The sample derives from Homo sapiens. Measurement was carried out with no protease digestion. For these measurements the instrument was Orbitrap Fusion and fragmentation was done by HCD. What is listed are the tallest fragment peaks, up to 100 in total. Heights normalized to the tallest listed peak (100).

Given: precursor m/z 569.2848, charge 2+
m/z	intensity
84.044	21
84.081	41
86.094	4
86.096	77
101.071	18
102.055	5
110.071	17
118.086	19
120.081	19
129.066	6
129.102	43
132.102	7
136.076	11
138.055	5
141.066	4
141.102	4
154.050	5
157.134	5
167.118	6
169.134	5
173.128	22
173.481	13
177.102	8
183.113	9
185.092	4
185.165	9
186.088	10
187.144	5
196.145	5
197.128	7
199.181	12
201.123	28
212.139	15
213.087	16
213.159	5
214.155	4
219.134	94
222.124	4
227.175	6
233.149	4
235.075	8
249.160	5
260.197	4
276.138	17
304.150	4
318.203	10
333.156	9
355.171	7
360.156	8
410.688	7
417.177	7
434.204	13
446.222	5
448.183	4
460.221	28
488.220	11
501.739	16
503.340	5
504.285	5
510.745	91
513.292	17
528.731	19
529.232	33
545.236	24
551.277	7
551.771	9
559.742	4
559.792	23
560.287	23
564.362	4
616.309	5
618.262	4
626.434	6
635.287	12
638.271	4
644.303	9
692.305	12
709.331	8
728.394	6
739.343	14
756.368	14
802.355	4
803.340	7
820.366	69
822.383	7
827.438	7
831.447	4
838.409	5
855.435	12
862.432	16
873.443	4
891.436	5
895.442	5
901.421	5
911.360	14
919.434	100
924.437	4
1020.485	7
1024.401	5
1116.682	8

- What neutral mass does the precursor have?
  The neutral mass is 1136.555 Da, from (m/z − 1.00728) × 2.

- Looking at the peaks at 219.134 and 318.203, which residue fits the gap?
  The gap comes to 99.069. The residue that fits is valine (V), residue mass 99.068.

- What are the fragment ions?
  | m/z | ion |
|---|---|
| 118.086 | y1+ +V |
| 219.134 | y2+ +T |
| 318.203 | y3+ +V |
| 862.432 | y8+ |
| 276.138 | b2+ +KM[Oxidation] |
| 488.220 | b4+ +PD |
| 635.287 | b5+ +F |
| 692.305 | b6+ +G |
| 820.366 | b7+ +Q |
| 410.688 | b7++ |
| 919.434 | b8+ +V |
| 460.221 | b8++ |
| 1020.485 | b9+ +T |
| 510.745 | b9++ |
| 201.123 | y2-H2O+ |
| 212.139 | b2-CH4SO+ |
| 618.262 | b5-NH3+ |
| 756.368 | b7-CH4SO+ |
| 802.355 | b7-H2O+ |
| 803.340 | b7-NH3+ |
| 855.435 | b8-CH4SO+ |
| 901.421 | b8-H2O+ |
| 501.739 | b9-H2O++ |
| 891.436 | a8+ |
| 185.092 | internal PD-CO |
| 186.088 | internal GQ |
| 213.087 | internal PD |
| 333.156 | internal FGQ |
| 360.156 | internal PDF |
| 417.177 | internal PDFG |
| 448.183 | internal DFGQ |
| 545.236 | internal PDFGQ |
| 644.303 | internal PDFGQV |
| 84.044 | imm Q-NH3 |
| 84.081 | imm K-NH3 |
| 101.071 | imm Q |
| 120.081 | imm F |

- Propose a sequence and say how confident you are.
  1. KM[Oxidation]PDFGQVTV (very strong, 99%)

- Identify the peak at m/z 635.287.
  Peak m/z 635.287 -> b5+: the first 5 residues (KMPDF), charge 1+.

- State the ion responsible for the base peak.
  The ion b8+ accounts for m/z 919.434: the first 8 residues (KMPDFGQV), charge 1+.

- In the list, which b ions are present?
  b2, b4, b5, b6, b7, b8 and b9.